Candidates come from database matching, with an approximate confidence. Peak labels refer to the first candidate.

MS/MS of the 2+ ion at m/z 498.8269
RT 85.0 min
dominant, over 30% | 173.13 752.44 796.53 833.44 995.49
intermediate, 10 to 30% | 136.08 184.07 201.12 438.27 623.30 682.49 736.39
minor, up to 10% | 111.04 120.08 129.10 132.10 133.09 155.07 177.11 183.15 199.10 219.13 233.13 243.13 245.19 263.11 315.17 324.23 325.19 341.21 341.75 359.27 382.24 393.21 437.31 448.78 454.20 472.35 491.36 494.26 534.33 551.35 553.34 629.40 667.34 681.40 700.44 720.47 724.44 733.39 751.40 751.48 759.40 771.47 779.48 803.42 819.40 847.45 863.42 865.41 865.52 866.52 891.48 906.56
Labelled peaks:
* 359.27 = y(3) +IKV
* 472.35 = y(4) +L
* 682.49 = y(6) +PI
* 341.75 = y(6)++
* 796.53 = y(7) +N
* 201.12 = b(2) +TV
* 315.17 = b(3) +N
* 173.13 = a(2)
* 324.23 = internal-PIL
* 325.19 = internal-NPI
* 437.31 = internal-PILI
* 438.27 = internal-NPIL
Call: TVNPILIKV (0.99)
Modifications: none
Elemental formula: C47H85N11O12
Calculated monoisotopic mass: 995.6379 Da
Explained intensity: 29%
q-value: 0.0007
From protein: Sulfate transporter (SLC26A2, P50443)
Location: 603-611
Observed mass: 995.639 Da

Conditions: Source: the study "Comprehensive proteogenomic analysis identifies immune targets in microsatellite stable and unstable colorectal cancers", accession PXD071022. The sample originates from Homo sapiens. Conditions of this sample: material: primary tumor tissue (colon); clinical group: colorectal adenocarcinoma; extract: HLA class I peptides (W6/32 immunoprecipitation). The peptides under study were measured in the absence of a protease digestion step. The measurements were made on Orbitrap Ascend.